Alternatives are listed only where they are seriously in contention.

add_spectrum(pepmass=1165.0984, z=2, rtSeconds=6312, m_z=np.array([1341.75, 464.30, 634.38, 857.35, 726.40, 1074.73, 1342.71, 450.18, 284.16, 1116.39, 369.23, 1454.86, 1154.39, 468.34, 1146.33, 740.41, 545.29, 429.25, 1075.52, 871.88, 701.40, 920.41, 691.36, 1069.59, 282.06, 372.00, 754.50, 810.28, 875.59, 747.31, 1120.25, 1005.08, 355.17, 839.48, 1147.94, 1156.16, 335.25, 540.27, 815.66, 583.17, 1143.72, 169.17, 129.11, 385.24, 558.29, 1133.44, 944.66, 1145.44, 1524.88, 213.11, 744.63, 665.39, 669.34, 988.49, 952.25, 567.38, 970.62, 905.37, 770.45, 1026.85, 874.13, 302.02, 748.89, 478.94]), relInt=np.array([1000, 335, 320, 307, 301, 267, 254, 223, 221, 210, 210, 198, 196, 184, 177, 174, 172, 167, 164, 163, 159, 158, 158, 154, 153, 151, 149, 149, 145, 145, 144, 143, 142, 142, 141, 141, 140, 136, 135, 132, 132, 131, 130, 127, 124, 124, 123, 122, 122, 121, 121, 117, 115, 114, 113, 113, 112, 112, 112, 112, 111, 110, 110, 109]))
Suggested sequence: SVLSVEEMLPAVAQGALGIEC[Carbamidomethyl]R
Chance of being right: 90%
Not ruled out: -
Molecular formula: C99H169N27O33S2 | Calculated mass: 2328.1818 Da | Share of listed intensity explained: 36% | Bonds covered: 6 of 21 | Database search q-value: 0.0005 | Protein: Porphobilinogen deaminase (hemC, A0AAX3WET6) | Observed mass: 2328.182 Da | Residues the ladder does not order: S1-L9, P10-V12, A13-A16, G18-I19, C21-R22
Marked peaks: y2 335.25, y3 464.30, y5 634.38, y6 747.31, y10 1074.73, y13 1341.75, b9 988.49, b2-H2O 169.17, b4-H2O 369.23, b5-H2O 468.34, b7-H2O 726.40, b9-H2O 970.62, y8 or b8 875.59, y14 or b14 1454.86, p-H2O++ 1156.16, y13 isotope 1342.71

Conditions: The sample derives from Methylorubrum extorquens PA1. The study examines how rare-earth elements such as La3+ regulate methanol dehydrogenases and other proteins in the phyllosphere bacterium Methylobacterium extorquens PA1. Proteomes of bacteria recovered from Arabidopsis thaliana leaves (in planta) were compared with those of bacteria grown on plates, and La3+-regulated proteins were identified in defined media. Conditions of this sample: strain: PA1; material: bacterial cells. The enzyme used for digestion was trypsin. Fragmentation: HCD; instrument: Orbitrap Fusion. Fragment m/z values are accurate only to about 0.5.